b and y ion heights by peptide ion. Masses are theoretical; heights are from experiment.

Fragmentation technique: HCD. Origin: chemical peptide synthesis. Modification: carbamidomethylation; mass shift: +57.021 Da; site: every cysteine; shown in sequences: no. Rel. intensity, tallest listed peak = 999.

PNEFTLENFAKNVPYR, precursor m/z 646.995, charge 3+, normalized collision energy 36
175.119 320 y1+
212.103 689 b2+
338.182 30 y2+
341.146 390 b3+
388.724 80 y6++
424.243 20 y7++
435.235 999 y3+
488.214 90 b4+
497.777 20 y8++
534.303 360 y4+
554.799 130 y9++
589.262 70 b5+
619.320 150 y10++
648.346 889 y5+
675.862 190 y11++
702.346 30 b6+
726.386 250 y12++
776.441 679 y6+
799.920 150 y13++
831.388 70 b7+
847.478 819 y7+
864.441 70 y14++
921.463 30 y15++
945.431 50 b8+
994.547 400 y8+
1108.590 559 y9+
1237.632 460 y10+
1350.716 180 y11+
1451.764 150 y12+

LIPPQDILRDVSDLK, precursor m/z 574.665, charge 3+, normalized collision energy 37
147.113 450 y1+
227.175 180 b2+
260.197 999 y2+
375.224 30 y3+
462.256 60 y4+
529.814 60 y9++
561.324 110 y5+
587.327 50 y10++
651.357 140 y11++
664.366 20 b6+
676.351 40 y6+
699.883 919 y12++
748.409 749 y13++
832.452 30 y7+
945.536 40 y8+
1058.620 80 y9+
1173.647 80 y10+
1301.706 50 y11+
1398.759 60 y12+

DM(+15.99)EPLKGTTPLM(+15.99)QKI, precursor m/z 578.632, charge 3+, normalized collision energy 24
132.102 50 y1+
260.197 30 y2+
263.070 370 b2+
373.217 999 y6++
388.255 20 y3+
392.112 250 b3+
394.186 20 b7++
423.741 120 y7++
444.710 80 b8++
489.165 20 b4+
495.234 120 b9++
502.776 10 y9++
535.291 120 y4+
543.760 20 b10++
566.823 40 y10++
600.302 10 b11++
602.249 60 b5+
623.365 20 y11++
648.375 70 y5+
671.892 679 y12++
673.820 20 b12++
730.344 20 b6+
736.413 539 y13++
737.849 10 b13++
745.428 819 y6+
787.365 30 b7+
801.897 20 b14++
846.475 90 y7+
888.413 110 b8+
989.461 220 b9+
1004.544 40 y9+

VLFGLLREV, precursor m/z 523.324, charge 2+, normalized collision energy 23
213.160 470 b2+
315.203 30 y5++
360.228 50 b3+
403.230 60 y3+
417.250 340 b4+
464.784 20 b8++
473.790 50 y8++
516.314 150 y4+
530.334 40 b5+
629.398 70 y5+
643.418 10 b6+
686.420 340 y6+
799.519 30 b7+
833.488 999 y7+
928.561 20 b8+
946.572 70 y8+